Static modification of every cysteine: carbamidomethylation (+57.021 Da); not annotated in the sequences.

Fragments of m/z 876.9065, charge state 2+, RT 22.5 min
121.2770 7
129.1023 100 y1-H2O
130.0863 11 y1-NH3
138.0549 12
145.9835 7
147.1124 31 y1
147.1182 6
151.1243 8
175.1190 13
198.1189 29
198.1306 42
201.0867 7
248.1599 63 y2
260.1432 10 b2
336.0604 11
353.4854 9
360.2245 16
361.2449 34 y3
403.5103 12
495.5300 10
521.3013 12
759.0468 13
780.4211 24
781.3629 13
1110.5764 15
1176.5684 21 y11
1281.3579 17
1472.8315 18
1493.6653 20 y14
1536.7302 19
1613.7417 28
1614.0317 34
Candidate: KMSDDNQSQSAAEITK (high, 90%)
Modifications: none | Molecular formula: C69H117N21O30S | Precursor mass error: -0.7 ppm | Intensity explained: 43% | Cleavages seen: 5 of 15 | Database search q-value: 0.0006 | Protein's organism: Schistosoma mansoni | Neutral mass: 1751.798 Da

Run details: Species: Schistosoma mansoni. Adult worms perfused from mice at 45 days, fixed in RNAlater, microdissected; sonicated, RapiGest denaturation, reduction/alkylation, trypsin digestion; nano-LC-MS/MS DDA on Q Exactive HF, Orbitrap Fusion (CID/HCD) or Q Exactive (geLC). Sample details: material: esophageal fragment; time: adult, 45 days after mouse infection. The protein sample was treated with trypsin for digestion.